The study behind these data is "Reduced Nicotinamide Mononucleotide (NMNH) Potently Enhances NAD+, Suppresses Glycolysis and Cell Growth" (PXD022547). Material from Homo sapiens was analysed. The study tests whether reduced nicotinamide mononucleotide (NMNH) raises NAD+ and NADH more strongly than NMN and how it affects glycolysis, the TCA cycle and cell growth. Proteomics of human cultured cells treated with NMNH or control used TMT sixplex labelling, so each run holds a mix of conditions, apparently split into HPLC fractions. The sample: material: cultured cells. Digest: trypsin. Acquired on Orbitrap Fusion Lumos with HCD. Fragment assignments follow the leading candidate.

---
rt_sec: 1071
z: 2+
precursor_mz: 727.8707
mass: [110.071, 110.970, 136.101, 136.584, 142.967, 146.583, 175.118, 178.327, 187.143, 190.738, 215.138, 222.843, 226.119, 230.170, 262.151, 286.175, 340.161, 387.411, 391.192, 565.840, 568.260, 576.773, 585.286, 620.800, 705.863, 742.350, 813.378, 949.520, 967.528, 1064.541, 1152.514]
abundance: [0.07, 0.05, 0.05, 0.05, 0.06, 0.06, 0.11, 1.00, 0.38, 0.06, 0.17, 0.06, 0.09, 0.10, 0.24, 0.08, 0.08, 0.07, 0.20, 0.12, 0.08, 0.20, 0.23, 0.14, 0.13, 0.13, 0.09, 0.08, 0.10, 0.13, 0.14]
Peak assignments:
y1	175.118
y2	262.151
y3	391.192
y10++	585.286
y11++	620.800
b2	215.138
b3	286.175
b9	949.520
b10	1064.541
y6-NH3	742.350
y7-NH3	813.378
y10-NH3++	576.773
a2	187.143
int PQ	226.119
int PQN	340.161
Peptide: TIAPQNAPRDESR
Reliability: secure, 99%
Other possibilities: n/a
PTMs: none; Monoisotopic mass: 1453.7274 Da; Matched intensity: 52%; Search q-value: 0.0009; From protein: Bcl-2-associated transcription factor 1 (BCLAF1, Q9NYF8); Precursor neutral mass: 1453.727 Da